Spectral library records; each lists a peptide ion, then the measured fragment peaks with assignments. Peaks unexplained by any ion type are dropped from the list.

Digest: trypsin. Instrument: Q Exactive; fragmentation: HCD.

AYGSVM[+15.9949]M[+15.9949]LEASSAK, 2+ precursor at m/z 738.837
- 129.102 | 26 [y1-H2O]
- 130.085 | 18 [y1-NH3]
- 136.075 | 100 [imm Y]
- 147.113 | 23 [y1]
- 159.112 | 9 [internal SV-CO]
- 169.097 | 7 [internal SV-H2O]
- 187.108 | 7 [internal SV]
- 207.112 | 94 [a2]
- 221.093 | 7 [internal YG]
- 235.106 | 38 [b2]
- 292.128 | 16 [b3]
- 305.182 | 15 [y3]
- 334.139 | 7 [internal SVM[+15.9949]]
- 392.211 | 22 [y4]
- 463.249 | 24 [y5]
- 500.226 | 20 [y9++]
- 549.756 | 8 [y10++]
- 592.288 | 21 [y6]
- 703.324 | 8 [y13++]
- 705.372 | 21 [y7]
- 852.415 | 13 [y8]
Estimated confidence: almost certain, 99%

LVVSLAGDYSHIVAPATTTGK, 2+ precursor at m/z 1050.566
- 110.071 | 17 [imm H]
- 129.101 | 33 [y1-H2O]
- 130.086 | 24 [y1-NH3]
- 136.075 | 12 [imm Y]
- 141.101 | 14 [internal AP-CO]
- 147.112 | 18 [y1]
- 169.096 | 23 [internal AP]
- 185.163 | 70 [a2]
- 186.122 | 18 [y2-H2O]
- 187.106 | 23 [y2-NH3]
- 204.133 | 32 [y2]
- 213.158 | 87 [b2]
- 305.180 | 31 [y3]
- 312.226 | 16 [b3]
- 381.248 | 33 [b4-H2O]
- 399.258 | 12 [b4]
- 406.229 | 28 [y4]
- 507.273 | 24 [y5]
- 657.355 | 12 [y7-H2O]
- 675.361 | 100 [y7]
- 746.398 | 50 [y8]
- 845.468 | 41 [y9]
- 1142.576 | 14 [b11]
- 1255.656 | 17 [b12]
- 1425.752 | 12 [b14]
- 1426.744 | 17 [b14 isotope]
- 1517.735 | 14 [y15]
Estimated confidence: almost certain, 99%